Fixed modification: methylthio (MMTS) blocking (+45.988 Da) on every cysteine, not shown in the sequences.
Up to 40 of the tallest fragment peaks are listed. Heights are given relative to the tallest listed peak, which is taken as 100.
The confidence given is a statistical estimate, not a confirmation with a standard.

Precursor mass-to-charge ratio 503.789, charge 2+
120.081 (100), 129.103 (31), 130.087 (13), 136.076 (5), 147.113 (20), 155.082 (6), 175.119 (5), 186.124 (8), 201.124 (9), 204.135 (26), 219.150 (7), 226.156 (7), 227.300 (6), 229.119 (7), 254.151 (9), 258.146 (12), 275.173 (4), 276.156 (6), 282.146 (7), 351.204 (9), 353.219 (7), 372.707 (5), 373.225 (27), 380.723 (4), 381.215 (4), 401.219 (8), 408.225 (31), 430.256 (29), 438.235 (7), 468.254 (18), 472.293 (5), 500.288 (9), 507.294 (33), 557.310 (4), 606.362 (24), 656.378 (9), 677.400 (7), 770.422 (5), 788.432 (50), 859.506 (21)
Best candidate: FVT[Dehydrated]AVVGFGK (strong, 90%)
Elemental formula: C50H75N11O11; Matched intensity: 74%; Bonds covered: 9 of 9; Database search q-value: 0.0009; Source protein: Small ribosomal subunit protein eS30z/eS30y/eS30x (RPS30A, P49689); Protein positions: 44-53; Precursor neutral mass: 1005.563 Da; Stretches of unproven order: none
Ion assignments:
ion	m/z
y1	147.11
y2	204.14
y3	351.20
y4	408.23
y5	507.29
y5++	254.15
y6	606.36
y7	677.40
y8++	380.72
y9	859.51
y9++	430.26
b4	401.22
b5	500.29
b7	656.38
y1-H2O	129.10
y1-NH3	130.09
y2-H2O	186.12
a2	219.15
a4	373.23
a5	472.29
int T[Dehydrated]A	155.08
int VT[Dehydrated]AV	353.22
immonium F	120.08

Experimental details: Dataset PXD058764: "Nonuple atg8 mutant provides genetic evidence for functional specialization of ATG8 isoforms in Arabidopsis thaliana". The sample was sourced from Arabidopsis thaliana. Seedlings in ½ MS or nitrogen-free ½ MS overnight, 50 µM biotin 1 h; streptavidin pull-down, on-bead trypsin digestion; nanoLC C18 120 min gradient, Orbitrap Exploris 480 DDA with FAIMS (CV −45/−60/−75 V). Conditions of this sample: strain: Col-0; material: seedlings, 7-day-old; extract: streptavidin pull-down of biotinylated proteins, on-bead trypsin digest. Proteins were cut into peptides with trypsin. The measurements used Orbitrap Exploris 480 as the mass spectrometer and HCD for fragmentation.